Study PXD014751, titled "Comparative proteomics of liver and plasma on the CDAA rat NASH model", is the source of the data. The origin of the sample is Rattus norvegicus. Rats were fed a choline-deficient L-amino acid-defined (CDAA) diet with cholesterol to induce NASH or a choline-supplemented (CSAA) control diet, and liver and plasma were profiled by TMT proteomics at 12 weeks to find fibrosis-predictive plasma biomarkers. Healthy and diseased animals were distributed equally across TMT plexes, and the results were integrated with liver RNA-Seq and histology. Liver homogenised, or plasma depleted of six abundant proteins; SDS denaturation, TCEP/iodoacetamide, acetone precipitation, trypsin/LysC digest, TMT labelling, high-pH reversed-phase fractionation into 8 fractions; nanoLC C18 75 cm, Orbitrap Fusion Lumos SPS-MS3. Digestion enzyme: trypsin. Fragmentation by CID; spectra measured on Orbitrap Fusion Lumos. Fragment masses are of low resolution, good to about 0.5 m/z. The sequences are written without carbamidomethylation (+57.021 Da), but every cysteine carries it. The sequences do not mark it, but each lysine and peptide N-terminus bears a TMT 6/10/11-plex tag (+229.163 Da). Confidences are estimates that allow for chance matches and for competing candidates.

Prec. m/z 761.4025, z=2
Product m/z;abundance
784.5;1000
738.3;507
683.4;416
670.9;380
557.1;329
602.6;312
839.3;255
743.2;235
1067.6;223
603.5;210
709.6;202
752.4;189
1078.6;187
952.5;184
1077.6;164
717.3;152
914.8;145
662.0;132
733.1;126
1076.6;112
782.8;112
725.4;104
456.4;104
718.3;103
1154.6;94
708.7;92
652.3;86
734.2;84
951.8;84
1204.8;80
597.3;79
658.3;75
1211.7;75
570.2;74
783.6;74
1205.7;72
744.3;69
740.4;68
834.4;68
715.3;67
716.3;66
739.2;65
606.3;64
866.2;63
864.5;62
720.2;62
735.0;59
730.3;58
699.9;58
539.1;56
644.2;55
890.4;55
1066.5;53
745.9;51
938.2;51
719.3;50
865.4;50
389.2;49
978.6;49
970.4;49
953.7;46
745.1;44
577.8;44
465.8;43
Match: LLQVTPADSGEY
Estimated confidence: 99%
Theoretical neutral mass: 1520.7925 Da
Precursor error: -1.4 ppm
Organism: Rattus norvegicus
Specificity: one end was not made by the enzyme
Ion assignments: 570.2 y5, 738.3 y7 +PA, 839.3 y8 +T, 1066.5 y10 +QV, 456.4 b2 +LL, 683.4 b4 +QV, 784.5 b5 +T, 952.5 b7 +PA, 1067.6 b8 +D, 1154.6 b9 +S, 1211.7 b10 +G, 720.2 y7-H2O, 864.5 b6-NH3, 752.4 parent-H2O^2+, 739.2 y7 13C, 953.7 b7 13C